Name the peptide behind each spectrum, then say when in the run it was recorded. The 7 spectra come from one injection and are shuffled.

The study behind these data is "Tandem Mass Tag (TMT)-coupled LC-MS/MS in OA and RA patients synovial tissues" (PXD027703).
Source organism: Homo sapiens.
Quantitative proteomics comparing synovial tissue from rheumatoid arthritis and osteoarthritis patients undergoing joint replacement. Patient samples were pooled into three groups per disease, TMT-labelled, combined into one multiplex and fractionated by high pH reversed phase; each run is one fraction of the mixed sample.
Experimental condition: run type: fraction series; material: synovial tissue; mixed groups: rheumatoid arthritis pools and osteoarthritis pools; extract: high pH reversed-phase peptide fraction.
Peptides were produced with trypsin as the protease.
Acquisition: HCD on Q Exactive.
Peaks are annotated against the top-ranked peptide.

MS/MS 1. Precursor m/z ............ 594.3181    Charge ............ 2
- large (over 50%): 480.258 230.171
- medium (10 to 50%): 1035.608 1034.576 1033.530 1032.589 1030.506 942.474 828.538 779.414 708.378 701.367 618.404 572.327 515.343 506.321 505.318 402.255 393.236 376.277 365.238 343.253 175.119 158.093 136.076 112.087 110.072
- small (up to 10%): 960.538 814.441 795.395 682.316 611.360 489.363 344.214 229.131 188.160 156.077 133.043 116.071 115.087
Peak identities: 112.087: immonium R-NH3; 136.076: immonium Y; 158.093: y1-NH3; 175.119: y1; 229.131: y2-NH3; 230.171: intact tag; 365.238: a1; 393.236: b1; 480.258: y4; 506.321: b2; 682.316: y6; 708.378: b4; 779.414: b5; 795.395: y7; 942.474: b6
Peptide call: [TMT6plex]-YLSN[Deamidated]AYAR, 99%
Retention time: 22.1 min

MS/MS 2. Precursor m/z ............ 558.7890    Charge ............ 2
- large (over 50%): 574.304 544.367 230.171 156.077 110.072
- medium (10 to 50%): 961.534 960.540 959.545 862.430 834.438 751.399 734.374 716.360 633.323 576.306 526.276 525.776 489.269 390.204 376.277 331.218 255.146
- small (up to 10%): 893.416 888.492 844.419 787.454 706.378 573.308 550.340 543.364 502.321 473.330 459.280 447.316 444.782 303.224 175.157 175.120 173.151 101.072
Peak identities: 101.072: immonium Q; 110.072: immonium H; 156.077: y1; 230.171: intact tag; 255.146: y2; 390.204: b1; 489.269: b2; 576.306: b3; 633.323: b4; 706.378: a5; 716.360: b5-H2O; 734.374: b5; 834.438: a6; 844.419: b6-H2O; 862.430: b6
Peptide call: [TMT6plex]-C[Carbamidomethyl]VSGTQVH, 99%
Retention time: 12.2 min

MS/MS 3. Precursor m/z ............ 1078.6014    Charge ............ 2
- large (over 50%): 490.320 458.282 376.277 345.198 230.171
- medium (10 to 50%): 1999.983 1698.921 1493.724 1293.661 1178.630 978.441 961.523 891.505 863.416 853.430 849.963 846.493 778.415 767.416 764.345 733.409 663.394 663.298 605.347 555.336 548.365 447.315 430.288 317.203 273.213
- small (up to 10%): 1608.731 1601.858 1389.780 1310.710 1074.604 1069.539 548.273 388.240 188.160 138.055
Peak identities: 230.171: intact tag; 317.203: a1; 345.198: b1; 376.277: y1; 430.288: a2; 458.282: b2; 490.320: y2; 555.336: b3; 605.347: y3; 733.409: y4; 767.416: b5; 846.493: y5; 849.963: y13^2; 961.523: y6; 1074.604: y7; 1310.710: b10; 1389.780: y10; 1601.858: y12; 1698.921: y13
Peptide call: [TMT6plex]-DLPPDTTLLDLQN[Deamidated]NK[TMT6plex], 98%
Retention time: 44.2 min

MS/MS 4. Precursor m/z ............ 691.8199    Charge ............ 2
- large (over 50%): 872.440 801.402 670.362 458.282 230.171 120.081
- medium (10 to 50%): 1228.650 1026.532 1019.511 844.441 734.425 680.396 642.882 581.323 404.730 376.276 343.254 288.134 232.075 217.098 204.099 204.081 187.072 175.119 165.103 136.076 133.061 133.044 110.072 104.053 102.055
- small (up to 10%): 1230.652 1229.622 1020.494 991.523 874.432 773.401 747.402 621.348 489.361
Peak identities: 104.053: immonium M; 120.081: immonium F; 133.044: immonium C(cam); 133.061: y1; 187.072: y2-NH3; 204.081: int(C[Carbamidomethyl]A-CO); 204.099: y2; 230.171: intact tag; 232.075: int(C[Carbamidomethyl]A); 343.254: b1; 458.282: b2; 670.362: b4; 801.402: b5; 844.441: a6; 872.440: b6; 1019.511: b7
Peptide call: [TMT6plex]-LDPDMAFC[Carbamidomethyl]AN, 99%
Retention time: 39.2 min

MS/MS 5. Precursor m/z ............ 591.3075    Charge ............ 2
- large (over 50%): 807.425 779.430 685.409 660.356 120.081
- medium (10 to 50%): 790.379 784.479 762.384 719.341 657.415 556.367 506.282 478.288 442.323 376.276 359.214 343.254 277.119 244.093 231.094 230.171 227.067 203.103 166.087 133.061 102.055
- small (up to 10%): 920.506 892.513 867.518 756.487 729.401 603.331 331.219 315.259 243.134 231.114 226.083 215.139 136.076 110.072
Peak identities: 102.055: immonium E; 120.081: immonium F; 133.061: y1; 215.139: int(LE-CO); 230.171: intact tag; 243.134: int(LE); 244.093: y2-H2O; 331.219: a1; 359.214: b1; 478.288: a2; 506.282: b2; 603.331: b3; 660.356: b4; 779.430: a5; 807.425: b5; 892.513: a6; 920.506: b6
Peptide call: [TMT6plex]-EFPGFLEN, 99%
Retention time: 44.7 min

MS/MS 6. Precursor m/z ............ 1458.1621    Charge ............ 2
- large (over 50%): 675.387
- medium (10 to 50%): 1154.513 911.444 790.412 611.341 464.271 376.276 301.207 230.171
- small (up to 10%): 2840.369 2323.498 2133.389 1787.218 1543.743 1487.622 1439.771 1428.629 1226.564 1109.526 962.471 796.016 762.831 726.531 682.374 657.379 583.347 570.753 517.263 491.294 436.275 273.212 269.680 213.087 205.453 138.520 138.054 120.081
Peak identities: 120.081: immonium F; 213.087: int(DP); 230.171: intact tag; 273.212: a1; 301.207: b1; 376.276: y1; 436.275: a2; 464.271: b2; 491.294: y2; 583.347: a3; 611.341: b3; 657.379: y4-H2O; 675.387: y4; 682.374: b4; 790.412: y5; 911.444: b7; 962.471: y7; 1109.526: y8; 1154.513: b10; 1428.629: y11
Peptide call: [TMT6plex]-AYFAGGDAGDAFDGFDFGDDPSDK[TMT6plex], 99%
Retention time: 49.6 min

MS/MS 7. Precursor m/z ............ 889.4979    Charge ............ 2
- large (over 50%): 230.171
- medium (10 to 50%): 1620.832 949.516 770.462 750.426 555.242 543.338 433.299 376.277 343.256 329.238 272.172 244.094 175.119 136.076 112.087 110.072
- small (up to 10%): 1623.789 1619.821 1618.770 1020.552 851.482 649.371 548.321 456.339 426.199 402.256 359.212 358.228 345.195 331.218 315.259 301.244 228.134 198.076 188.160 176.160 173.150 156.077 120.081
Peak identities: 230.171: intact tag; 315.259: a1; 343.256: b1; 376.277: y1; 456.339: b2; 770.462: b5
Peptide call: [TMT6plex]-LIQEGEEITC[Carbamidomethyl]K[TMT6plex], 99%
Retention time: 36.3 min